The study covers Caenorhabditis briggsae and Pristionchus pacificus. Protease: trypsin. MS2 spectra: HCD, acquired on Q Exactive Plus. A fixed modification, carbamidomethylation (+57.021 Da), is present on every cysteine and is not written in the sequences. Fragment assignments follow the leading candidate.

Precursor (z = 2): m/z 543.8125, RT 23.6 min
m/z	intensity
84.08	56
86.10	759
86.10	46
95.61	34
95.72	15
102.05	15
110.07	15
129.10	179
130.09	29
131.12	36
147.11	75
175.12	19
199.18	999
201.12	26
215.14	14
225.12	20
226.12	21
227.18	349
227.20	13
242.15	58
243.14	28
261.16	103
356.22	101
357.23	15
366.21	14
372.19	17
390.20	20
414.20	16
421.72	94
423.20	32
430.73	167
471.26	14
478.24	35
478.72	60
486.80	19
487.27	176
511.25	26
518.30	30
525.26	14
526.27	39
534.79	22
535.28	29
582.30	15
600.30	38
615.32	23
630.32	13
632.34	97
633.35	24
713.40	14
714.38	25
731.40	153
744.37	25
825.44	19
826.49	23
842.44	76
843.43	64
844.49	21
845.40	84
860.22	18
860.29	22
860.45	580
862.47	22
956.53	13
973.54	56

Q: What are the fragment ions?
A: 199.18: a2, 86.10: imm. L/I, 860.45: y7, 227.18: b2, 129.10: y1-H2O, 487.27: y8++, 430.73: y7++, 731.40: y6, 261.16: y2, 356.22: b3, 632.34: y5, 421.72: y7-H2O++, 842.44: y7-H2O, 147.11: y1, 843.43: y7-NH3, 973.54: y8, 84.08: imm. K-NH3, 130.09: y1-NH3, 243.14: internal IE, 714.38: y6-NH3, 225.12: internal IE-H2O, 390.20: y3, 372.19: y3-H2O, 102.05: imm. E, 215.14: internal IE-CO, 366.21: y6++, 713.40: y6-H2O

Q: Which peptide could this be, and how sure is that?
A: {"LIEVNKENK": 0.99}

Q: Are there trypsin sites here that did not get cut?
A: Yes; the enzyme missed 1, after K6.

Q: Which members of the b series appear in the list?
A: b2 and b3.